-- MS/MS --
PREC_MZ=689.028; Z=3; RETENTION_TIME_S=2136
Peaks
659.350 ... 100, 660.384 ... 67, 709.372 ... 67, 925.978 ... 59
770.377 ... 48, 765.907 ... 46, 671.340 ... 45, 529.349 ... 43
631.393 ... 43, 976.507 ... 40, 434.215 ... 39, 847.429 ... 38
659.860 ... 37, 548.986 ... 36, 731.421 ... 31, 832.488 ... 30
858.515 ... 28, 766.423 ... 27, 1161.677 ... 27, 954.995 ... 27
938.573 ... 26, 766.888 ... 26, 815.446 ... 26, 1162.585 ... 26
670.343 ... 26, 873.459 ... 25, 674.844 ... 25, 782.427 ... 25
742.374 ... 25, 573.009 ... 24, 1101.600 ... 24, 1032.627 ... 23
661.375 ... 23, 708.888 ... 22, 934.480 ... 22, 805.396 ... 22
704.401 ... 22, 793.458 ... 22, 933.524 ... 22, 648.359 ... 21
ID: no reliable match
Measured neutral mass: 2064.062 Da

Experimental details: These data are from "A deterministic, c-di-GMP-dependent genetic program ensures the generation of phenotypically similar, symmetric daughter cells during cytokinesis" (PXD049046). Sample species: Myxococcus xanthus. Sample details: material: cells; treatment: biotin 100 µM and cephalexin 35 µg/ml; time: 4 h; medium: 1% CTT liquid medium; extract: streptavidin enrichment of biotinylated proteins, on-bead tryptic digest. Proteins were digested with trypsin. Fragmentation: HCD; instrument: Orbitrap Exploris 480.